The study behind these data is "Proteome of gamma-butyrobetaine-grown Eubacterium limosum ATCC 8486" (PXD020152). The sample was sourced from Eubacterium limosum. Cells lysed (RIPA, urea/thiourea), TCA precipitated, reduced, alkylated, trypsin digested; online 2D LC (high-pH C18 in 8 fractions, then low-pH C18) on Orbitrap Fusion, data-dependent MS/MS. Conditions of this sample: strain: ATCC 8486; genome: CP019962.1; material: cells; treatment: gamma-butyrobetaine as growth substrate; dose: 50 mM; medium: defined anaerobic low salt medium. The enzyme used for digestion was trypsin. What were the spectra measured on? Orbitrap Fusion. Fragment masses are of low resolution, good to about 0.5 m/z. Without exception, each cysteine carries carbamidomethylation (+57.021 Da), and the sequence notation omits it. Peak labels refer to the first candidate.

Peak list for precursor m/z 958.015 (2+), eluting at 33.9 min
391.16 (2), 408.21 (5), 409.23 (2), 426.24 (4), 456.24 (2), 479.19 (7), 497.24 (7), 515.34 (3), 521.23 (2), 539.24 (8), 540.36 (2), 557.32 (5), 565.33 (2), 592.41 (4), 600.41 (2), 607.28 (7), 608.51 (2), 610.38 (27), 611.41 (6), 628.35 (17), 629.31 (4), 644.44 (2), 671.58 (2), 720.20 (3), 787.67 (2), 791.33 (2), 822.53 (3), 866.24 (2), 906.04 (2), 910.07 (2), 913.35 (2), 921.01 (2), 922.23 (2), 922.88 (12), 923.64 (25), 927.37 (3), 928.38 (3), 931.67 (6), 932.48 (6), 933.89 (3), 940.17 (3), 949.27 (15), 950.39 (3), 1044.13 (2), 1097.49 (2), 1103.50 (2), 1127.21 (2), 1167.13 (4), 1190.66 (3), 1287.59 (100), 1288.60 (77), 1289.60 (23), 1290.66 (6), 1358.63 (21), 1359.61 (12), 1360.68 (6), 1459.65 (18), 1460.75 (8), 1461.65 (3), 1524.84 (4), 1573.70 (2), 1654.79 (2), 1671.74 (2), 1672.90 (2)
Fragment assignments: y3 +FPK 391.16; y5 +TD 607.28; y7 +AL 791.33; y11 1190.66; y12 +P 1287.59; y12^2+ 644.44; y13 +A 1358.63; y14 +T 1459.65; y16^2+ +AL 822.53; b5 456.24; b6 +T 557.32; b7 +A 628.35; b16 1524.84; b17 +F 1671.74; b6-H2O 539.24; b7-H2O 610.38; b17-NH3 1654.79; a7 600.41; precursor-H2O^2+ 949.27; b6-H2O 13C 540.36; b7-H2O 13C 611.41; b7 13C 629.31; y12 13C 1288.60; y13 13C 1359.61; y14 13C 1460.75; b17 13C 1672.90
Best match: LASALTAPGNDLALTDFPK
Reliability: 99%
Molecular formula: C86H139N21O28
Intensity explained: 67%
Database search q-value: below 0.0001
Precursor neutral mass: 1914.015 Da
Residues the ladder does not order: L1-S3, A4-L5, G9-L12, A13-L14, T15-D16, P18-K19